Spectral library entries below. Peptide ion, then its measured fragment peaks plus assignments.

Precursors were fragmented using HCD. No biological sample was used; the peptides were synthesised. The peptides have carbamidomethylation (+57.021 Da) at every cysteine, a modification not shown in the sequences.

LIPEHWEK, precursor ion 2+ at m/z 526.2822
110.071 <10%> [imm H]
120.081 <25%>
129.102 <22%> [y1-H2O]
130.065 <5%>
130.086 <7%> [y1-NH3]
136.076 <8%>
147.113 <12%> [y1]
175.087 <5%>
175.119 <5%>
197.128 <6%>
199.108 <6%> [int PE-CO]
199.180 <79%> [a2]
201.087 <6%>
201.123 <5%>
215.139 <4%>
217.100 <8%>
225.122 <4%>
227.102 <8%> [int PE]
227.176 <14%> [b2]
229.118 <4%>
233.164 <7%>
234.124 <45%>
235.107 <4%>
239.150 <4%>
240.133 <9%>
242.151 <4%>
244.166 <4%>
245.092 <4%>
257.160 <5%>
262.119 <14%>
324.145 <7%> [int HW]
357.176 <6%>
364.161 <14%> [int PEH]
377.145 <9%>
404.191 <6%> [y6-H2O²⁺]
413.198 <93%> [y6²⁺]
434.224 <15%>
441.251 <4%>
444.751 <6%>
453.187 <5%> [int EHW]
462.235 <14%> [y3]
497.755 <4%>
522.249 <5%>
538.753 <5%>
545.257 <5%>
550.240 <11%> [int PEHW]
562.289 <7%>
572.305 <4%>
599.294 <27%> [y4]
610.225 <4%>
651.282 <4%>
675.367 <12%>
679.283 <19%> [int PEHWE]
683.337 <3%>
697.279 <5%>
701.348 <5%>
720.314 <7%>
728.331 <13%> [y5]
738.324 <5%>
789.374 <5%>
790.386 <25%>
807.387 <5%>
825.388 <100%> [y6]
947.441 <6%>
Assignment confidence: secure, 99%

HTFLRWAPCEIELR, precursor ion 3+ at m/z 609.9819
110.071 <100%> [imm H]
115.087 <3%>
120.081 <2%> [imm F]
130.065 <2%>
158.092 <5%> [y1-NH3]
159.091 <5%> [imm W]
166.097 <9%>
175.119 <19%> [y1]
194.092 <2%>
195.087 <7%>
211.119 <5%> [a2]
215.138 <2%>
221.128 <5%> [int TF-CO]
230.096 <2%> [int PC-CO]
239.114 <14%> [b2]
249.124 <4%> [int TF]
253.166 <4%>
258.090 <3%> [int PC]
271.176 <5%> [y2-NH3]
288.203 <34%> [y2]
324.145 <2%>
328.187 <3%> [b5²⁺]
387.132 <7%> [int PCE]
400.231 <3%>
417.249 <4%> [y3]
433.744 <3%>
447.739 <2%> [b7-H2O²⁺]
458.731 <4%> [y7²⁺]
500.215 <2%> [int PCEI]
518.309 <3%> [int TFLR]
528.291 <2%>
530.330 <10%> [y4]
582.408 <2%>
603.978 <7%> [prec-H2O³⁺]
629.255 <2%>
638.340 <2%> [b5-NH3]
640.803 <4%> [b10-H2O²⁺]
641.293 <3%> [b10-NH3²⁺]
649.810 <3%> [b10²⁺]
659.371 <6%> [y5]
721.880 <4%> [y11²⁺]
775.423 <4%>
785.409 <3%>
795.416 <22%> [y12²⁺]
795.917 <25%> [y12²⁺ M+1]
819.402 <8%> [y6]
823.928 <4%>
824.428 <5%>
828.915 <2%>
829.422 <3%>
837.431 <3%> [y13-NH3²⁺]
845.940 <36%> [y13²⁺]
850.932 <21%>
884.500 <2%>
912.483 <2%> [b7]
916.455 <25%> [y7]
987.491 <9%> [y8]
1060.507 <2%>
1161.557 <4%>
1162.545 <3%>
1171.531 <2%>
1173.574 <11%> [y9]
1302.628 <3%>
1403.679 <3%>
Assignment confidence: secure, 99%